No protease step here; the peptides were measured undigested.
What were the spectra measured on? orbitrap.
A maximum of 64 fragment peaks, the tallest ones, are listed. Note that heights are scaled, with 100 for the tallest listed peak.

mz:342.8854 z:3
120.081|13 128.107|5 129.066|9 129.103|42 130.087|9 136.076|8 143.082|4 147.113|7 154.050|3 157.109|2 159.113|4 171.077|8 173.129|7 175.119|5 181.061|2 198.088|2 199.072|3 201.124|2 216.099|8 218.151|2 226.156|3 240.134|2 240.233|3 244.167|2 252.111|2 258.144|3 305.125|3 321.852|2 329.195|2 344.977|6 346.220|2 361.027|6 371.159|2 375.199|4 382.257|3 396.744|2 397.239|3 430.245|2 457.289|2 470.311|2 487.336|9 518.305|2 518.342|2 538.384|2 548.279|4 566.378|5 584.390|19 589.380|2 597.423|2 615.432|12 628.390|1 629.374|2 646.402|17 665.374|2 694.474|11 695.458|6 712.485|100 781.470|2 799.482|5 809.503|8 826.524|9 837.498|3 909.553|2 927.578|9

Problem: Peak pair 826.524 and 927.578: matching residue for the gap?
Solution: The residue matching the gap of 101.054 is threonine (T), residue mass 101.048.

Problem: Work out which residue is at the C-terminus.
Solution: That is lysine (K).

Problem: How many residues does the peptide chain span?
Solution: 9 amino acid residues.

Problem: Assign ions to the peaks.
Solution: 147.113 [y1 +K], 218.151 [y2 +A], 487.336 [y4 +RI], 615.432 [y5 +K], 712.485 [y6 +P], 826.524 [y7 +N], 927.578 [y8 +T], 201.124 [b2 +VT], 809.503 [b7], 129.103 [y1-H2O], 130.087 [y1-NH3], 470.311 [y4-NH3], 695.458 [y6-NH3], 396.744 [b7-NH3 2+], 173.129 [a2], 198.088 [internal TN-H2O], 216.099 [internal TN], 226.156 [internal PK], 382.257 [internal PKR], 566.378 [internal PKRIA]

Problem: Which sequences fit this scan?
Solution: VTNPKRIAK (confidence 0.99)

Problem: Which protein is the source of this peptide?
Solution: Alpha-enolase (ENO1, P06733), residues 322 to 330.

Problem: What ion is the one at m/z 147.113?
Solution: Identity of m/z 147.113: y1 - the last residue (K), charge 1+.